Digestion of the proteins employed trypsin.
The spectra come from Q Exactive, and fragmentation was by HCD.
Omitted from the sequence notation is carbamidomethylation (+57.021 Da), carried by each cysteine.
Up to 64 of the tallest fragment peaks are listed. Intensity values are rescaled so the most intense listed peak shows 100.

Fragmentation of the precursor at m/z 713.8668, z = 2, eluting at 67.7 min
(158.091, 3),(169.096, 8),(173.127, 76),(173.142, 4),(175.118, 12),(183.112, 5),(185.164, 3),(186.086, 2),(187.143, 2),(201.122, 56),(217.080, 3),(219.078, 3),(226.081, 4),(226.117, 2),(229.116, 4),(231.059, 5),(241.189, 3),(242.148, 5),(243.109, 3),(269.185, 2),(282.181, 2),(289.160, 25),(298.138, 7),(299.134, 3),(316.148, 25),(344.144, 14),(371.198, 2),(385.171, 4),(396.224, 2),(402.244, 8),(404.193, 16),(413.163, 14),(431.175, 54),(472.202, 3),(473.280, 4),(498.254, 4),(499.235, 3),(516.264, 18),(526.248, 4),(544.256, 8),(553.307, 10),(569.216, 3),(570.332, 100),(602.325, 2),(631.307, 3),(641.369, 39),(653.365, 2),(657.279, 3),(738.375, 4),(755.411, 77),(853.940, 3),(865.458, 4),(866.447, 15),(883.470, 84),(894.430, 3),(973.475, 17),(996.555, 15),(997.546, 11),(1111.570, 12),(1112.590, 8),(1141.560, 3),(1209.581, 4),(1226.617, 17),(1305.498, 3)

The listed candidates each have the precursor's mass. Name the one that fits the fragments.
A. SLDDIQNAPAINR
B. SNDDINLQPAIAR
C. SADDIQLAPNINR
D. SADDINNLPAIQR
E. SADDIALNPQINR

Chosen: A (SLDDIQNAPAINR). b and y ions matched to peaks: 14 for A, 1 for B, 3 for C, 1 for D and 4 for E.

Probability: 99%
Peaks accounted for: 158.091 (y1-NH3), 169.096 (AP internal), 173.127 (a2), 175.118 (y1), 183.112 (b2-H2O), 186.086 (NA internal), 201.122 (b2), 229.116 (LD internal), 231.059 (DD internal), 242.148 (IQ internal), 243.109 (QN internal), 282.181 (PAI internal), 289.160 (y2), 298.138 (b3-H2O), 316.148 (b3), 344.144 (LDD internal), 396.224 (PAIN internal), 402.244 (y3), 413.163 (b4-H2O), 431.175 (b4), 472.202 (DDIQ internal), 473.280 (y4), 516.264 (a5), 526.248 (b5-H2O), 544.256 (b5), 553.307 (y5-NH3), 570.332 (y5), 641.369 (y6), 755.411 (y7), 866.447 (y8-NH3), 883.470 (y8), 996.555 (y9), 1111.570 (y10), 1209.581 (y11-NH3)